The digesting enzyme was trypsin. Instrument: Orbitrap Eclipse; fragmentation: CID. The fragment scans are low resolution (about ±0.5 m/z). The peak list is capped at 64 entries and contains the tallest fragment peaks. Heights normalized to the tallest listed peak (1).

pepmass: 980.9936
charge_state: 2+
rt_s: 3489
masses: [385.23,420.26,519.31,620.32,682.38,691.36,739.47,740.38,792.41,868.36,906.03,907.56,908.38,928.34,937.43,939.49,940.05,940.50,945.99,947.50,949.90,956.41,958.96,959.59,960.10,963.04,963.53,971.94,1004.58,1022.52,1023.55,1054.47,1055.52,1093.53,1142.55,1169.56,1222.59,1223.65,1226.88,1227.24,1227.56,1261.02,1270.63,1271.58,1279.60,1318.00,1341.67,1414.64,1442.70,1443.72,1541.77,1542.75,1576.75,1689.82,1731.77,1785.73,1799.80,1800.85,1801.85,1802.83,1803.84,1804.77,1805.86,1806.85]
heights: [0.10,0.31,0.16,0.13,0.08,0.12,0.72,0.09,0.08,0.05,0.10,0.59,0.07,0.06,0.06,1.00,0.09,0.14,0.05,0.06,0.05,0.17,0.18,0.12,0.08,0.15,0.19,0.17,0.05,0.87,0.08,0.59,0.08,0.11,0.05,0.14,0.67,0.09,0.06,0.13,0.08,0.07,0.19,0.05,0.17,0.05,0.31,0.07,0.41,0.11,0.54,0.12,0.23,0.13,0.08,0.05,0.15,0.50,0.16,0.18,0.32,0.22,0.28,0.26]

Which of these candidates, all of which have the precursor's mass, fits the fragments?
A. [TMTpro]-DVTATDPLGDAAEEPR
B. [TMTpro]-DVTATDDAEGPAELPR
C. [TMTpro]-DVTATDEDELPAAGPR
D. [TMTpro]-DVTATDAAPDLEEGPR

B
Matched b and y ions: 14 for A, 23 for B, 13 for C and 13 for D.

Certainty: very strong, 99%
Peak assignments: 385.23 = y3, 420.26 = b1, 519.31 = b2, 620.32 = b3, 682.38 = y6, 691.36 = b4, 739.47 = y7, 740.38 = y7 isotope, 792.41 = b5, 868.36 = y8, 907.56 = b6, 908.38 = b6 isotope, 939.49 = y9, 971.94 = prec-H2O^2, 1004.58 = b7-H2O, 1022.52 = b7, 1023.55 = b7 isotope, 1054.47 = y10, 1055.52 = y10 isotope, 1093.53 = b8, 1169.56 = y11, 1222.59 = b9, 1223.65 = b9 isotope, 1270.63 = y12, 1271.58 = y12 isotope, 1279.60 = b10, 1341.67 = y13, 1442.70 = y14, 1443.72 = y14 isotope, 1541.77 = y15, 1542.75 = y15 isotope, 1576.75 = b13, 1689.82 = b14